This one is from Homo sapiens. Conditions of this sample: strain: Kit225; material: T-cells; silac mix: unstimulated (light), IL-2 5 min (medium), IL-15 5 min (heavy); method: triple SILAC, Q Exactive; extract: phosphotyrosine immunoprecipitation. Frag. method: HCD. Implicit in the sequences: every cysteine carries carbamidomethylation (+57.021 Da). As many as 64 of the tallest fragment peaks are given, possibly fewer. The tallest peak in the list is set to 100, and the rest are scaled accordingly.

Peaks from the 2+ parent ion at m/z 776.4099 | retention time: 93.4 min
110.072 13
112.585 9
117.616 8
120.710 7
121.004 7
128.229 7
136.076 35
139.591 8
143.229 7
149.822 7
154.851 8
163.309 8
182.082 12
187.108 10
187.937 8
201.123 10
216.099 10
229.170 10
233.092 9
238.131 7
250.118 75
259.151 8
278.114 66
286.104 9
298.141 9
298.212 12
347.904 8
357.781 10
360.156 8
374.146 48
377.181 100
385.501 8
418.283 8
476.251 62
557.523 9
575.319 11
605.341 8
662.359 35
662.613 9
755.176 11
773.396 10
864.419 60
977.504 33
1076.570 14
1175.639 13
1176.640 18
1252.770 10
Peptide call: NYVVVLSDGPALHPA 0.99
PTMs: none
Elemental formula: C71H110N18O21
Monoisotopic mass: 1550.8093 Da
Cleavages seen: 8 of 14
Protein match: Cytoplasmic protein NCK2 (NCK2, O43639)
Protein positions: 250-264
Species: Homo sapiens
Order not fixed by the main ion series: N1-Y2, S7-D8, P10-H13, P14-A15
Marked peaks: 110.072 = imm(H), 136.076 = imm(Y), 187.108 = y2, 201.123 = int(LS), 250.118 = a2, 278.114 = b2, 298.212 = int(VVV), 360.156 = b3-NH3, 377.181 = b3, 476.251 = b4, 575.319 = b5, 605.341 = y6, 662.359 = y7, 864.419 = y9, 977.504 = y10, 1076.570 = y11, 1175.639 = y12, 1176.640 = y12+i